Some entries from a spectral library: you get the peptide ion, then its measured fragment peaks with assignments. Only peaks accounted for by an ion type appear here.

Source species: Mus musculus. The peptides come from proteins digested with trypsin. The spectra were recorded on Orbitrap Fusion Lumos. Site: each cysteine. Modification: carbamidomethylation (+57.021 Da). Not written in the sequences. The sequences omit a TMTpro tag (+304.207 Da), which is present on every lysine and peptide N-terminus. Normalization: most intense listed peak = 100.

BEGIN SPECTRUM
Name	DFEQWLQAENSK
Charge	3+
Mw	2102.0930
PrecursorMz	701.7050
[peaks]
120.081[10] = immonium F
159.091[60] = immonium W
242.150[4] = int. LQ
305.214[14] = intact tag
420.241[15] = b1+
451.320[34] = y1+
538.352[18] = y2+
567.309[17] = b2+
635.366[8] = y3-NH3+
652.394[15] = y3+
668.357[5] = a3+
696.351[32] = b3+
781.436[10] = y4+
796.415[14] = a4+
824.410[100] = b4+
835.447[4] = y5-NH3+
852.473[12] = y5+
963.504[5] = y6-NH3+
980.530[5] = y6+
982.493[13] = a5+
1010.488[29] = b5+
1123.571[8] = b6+
END SPECTRUM
Est. probability: 99%

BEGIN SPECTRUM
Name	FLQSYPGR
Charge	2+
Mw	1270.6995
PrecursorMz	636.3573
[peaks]
120.081[69] = immonium F
136.075[65] = immonium Y
158.092[21] = y1-NH3+
175.119[98] = y1+
305.214[100] = intact tag
312.166[81] = y3-NH3+
329.193[61] = y3+
424.287[21] = a1+
452.282[40] = b1+
565.366[39] = b2+
579.288[18] = y5+
693.424[31] = b3+
762.448[20] = b4-H2O+
780.456[27] = b4+
820.429[19] = y7+
END SPECTRUM
Est. probability: 99%

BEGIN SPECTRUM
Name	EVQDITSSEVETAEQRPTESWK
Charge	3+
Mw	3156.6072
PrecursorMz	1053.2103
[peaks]
228.134[6] = int. VQ
244.092[8] = int. QD
305.214[20] = intact tag
343.160[10] = int. VQD
406.261[18] = a1+
434.256[89] = b1+
451.319[35] = y1+
505.329[13] = a2+
533.325[35] = b2+
637.398[11] = y2+
661.383[24] = b3+
724.430[17] = y3+
776.410[100] = b4+
889.493[30] = b5+
990.540[17] = b6+
1051.571[28] = y6+
1077.574[8] = b7+
1293.646[11] = b9+
1335.730[31] = y8+
1521.761[7] = b11+
1636.854[19] = y11+
1765.898[14] = y12+
1864.965[20] = y13+
2269.120[13] = y17+
2382.207[17] = y18+
2497.226[7] = y19+
2607.267[10] = y20-H2O+
2724.353[11] = y21+
END SPECTRUM
Est. probability: 99%

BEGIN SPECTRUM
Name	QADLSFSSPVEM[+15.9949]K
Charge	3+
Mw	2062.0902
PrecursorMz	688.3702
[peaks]
120.080[39] = immonium F
305.214[51] = intact tag
326.170[19] = int. PVE
433.272[26] = b1+
451.319[100] = y1+
534.356[19] = y2-CH4SO+
598.355[11] = y2+
619.336[56] = b3+
663.399[32] = y3-CH4SO+
727.397[17] = y3+
732.420[32] = b4+
801.442[34] = b5-H2O+
819.453[36] = b5+
859.519[13] = y5-CH4SO+
END SPECTRUM
Est. probability: 99%